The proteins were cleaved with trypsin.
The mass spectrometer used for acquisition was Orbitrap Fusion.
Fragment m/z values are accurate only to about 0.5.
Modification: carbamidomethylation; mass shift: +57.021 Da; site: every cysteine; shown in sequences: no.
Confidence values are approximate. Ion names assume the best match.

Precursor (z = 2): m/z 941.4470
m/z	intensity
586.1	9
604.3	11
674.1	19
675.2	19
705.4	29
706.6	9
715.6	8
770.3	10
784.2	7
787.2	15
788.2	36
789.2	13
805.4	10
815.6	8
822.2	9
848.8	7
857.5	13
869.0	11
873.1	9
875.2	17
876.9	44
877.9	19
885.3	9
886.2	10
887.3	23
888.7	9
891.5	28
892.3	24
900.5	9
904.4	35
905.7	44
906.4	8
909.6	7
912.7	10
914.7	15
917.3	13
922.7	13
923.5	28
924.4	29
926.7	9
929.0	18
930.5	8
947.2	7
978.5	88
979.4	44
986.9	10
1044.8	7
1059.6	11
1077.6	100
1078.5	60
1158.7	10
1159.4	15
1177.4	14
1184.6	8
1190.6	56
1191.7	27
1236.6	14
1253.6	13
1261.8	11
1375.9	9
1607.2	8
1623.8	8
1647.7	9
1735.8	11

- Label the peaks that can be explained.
  705.4 = y7, 891.5 = y9 +DA, 978.5 = y10 +S, 1077.6 = y11 +V, 1190.6 = y12 +I, 1261.8 = y13 +A, 1375.9 = y14 +N, 805.4 = b8, 904.4 = b9 +V, 1177.4 = b12 +SDA, 1735.8 = b18, 1059.6 = y11-H2O, 604.3 = b6-NH3, 787.2 = b8-H2O, 788.2 = b8-NH3, 887.3 = b9-NH3, 1159.4 = b12-H2O, 1236.6 = a13, 706.6 = y7 M+1, 789.2 = b8-NH3 M+1, 979.4 = y10 M+1, 1078.5 = y11 M+1, 1191.7 = y12 M+1

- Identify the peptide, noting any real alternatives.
  GCDSSNAIVSDASGTTVIK (99%)